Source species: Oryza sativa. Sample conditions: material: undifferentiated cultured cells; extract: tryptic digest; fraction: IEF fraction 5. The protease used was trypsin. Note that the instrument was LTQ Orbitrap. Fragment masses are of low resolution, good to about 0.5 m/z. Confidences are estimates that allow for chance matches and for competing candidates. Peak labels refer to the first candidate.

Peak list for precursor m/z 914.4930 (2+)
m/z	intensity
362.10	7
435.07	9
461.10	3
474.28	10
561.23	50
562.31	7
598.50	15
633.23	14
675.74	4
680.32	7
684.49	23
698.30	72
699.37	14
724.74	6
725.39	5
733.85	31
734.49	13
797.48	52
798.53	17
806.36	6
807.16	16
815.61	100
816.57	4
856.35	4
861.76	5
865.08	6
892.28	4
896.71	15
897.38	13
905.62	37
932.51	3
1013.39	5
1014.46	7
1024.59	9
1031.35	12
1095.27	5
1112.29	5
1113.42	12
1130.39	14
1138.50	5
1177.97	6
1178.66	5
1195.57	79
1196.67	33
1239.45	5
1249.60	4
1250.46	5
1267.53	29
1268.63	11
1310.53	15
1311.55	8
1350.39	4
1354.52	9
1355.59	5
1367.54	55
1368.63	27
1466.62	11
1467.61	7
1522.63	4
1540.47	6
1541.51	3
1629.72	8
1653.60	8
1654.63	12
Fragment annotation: b3 at 362.10; b4 at 461.10; y3 at 474.28; y4 at 561.23; y4 isotope at 562.31; y10++ at 598.50; b6 at 633.23; y5-H2O at 680.32; y12++ at 684.49; y5 at 698.30; y5 isotope at 699.37; y13-H2O++ at 724.74; y13++ at 733.85; y6 at 797.48; y6 isotope at 798.53; y14-H2O++ at 806.36; y14++ at 815.61; y15++ at 865.08; precursor-H2O++ at 905.62; b10-H2O at 1013.39; b10-NH3 at 1014.46; y8 at 1024.59; b10 at 1031.35; b11-NH3 at 1113.42; b11 at 1130.39; y9 at 1138.50; y10-NH3 at 1178.66; y10 at 1195.57; y10 isotope at 1196.67; b12-H2O at 1249.60; b12-NH3 at 1250.46; b12 at 1267.53; b12 isotope at 1268.63; y11 at 1310.53; y11 isotope at 1311.55; b13 at 1354.52; b13 isotope at 1355.59; y12 at 1367.54; y12 isotope at 1368.63; y13 at 1466.62; y13 isotope at 1467.61; b14-H2O at 1522.63; y14 at 1629.72; b15 at 1653.60
Assignment: VVYVGDGNNIVHSWLR
ID confidence: 0.99
Modifications: none; Intensity explained: 86%; Species: Oryza sativa; Residues the ladder does not order: N9-I10, W14-L15